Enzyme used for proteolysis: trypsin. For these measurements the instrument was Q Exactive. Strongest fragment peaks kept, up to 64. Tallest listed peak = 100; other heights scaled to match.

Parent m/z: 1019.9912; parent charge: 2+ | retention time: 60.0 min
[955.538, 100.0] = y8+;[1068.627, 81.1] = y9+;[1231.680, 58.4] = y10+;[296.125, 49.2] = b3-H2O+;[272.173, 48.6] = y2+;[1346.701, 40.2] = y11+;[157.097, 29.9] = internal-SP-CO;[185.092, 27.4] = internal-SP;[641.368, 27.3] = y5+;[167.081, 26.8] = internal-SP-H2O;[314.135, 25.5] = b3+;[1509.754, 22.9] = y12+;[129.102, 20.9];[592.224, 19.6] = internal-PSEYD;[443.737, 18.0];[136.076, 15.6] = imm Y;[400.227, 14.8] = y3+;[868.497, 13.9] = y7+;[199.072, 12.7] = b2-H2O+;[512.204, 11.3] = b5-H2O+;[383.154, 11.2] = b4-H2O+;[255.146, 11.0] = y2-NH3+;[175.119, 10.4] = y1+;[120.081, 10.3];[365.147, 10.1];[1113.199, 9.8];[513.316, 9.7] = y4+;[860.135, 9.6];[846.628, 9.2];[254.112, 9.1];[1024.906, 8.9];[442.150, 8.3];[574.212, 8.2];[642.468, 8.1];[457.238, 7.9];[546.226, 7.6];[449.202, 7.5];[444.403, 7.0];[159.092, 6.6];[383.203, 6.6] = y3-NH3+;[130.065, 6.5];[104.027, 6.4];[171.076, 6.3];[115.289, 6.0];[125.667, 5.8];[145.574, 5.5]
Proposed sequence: ESPSEYDYLSNIQLQPR (99%)
Chemical formula: C89H135N23O32
Monoisotopic mass: 2037.9643 Da
Intensity explained: 77%
Bonds covered: 12 of 16
Residues the ladder does not order: E1-P3, S4-E5, N11-I12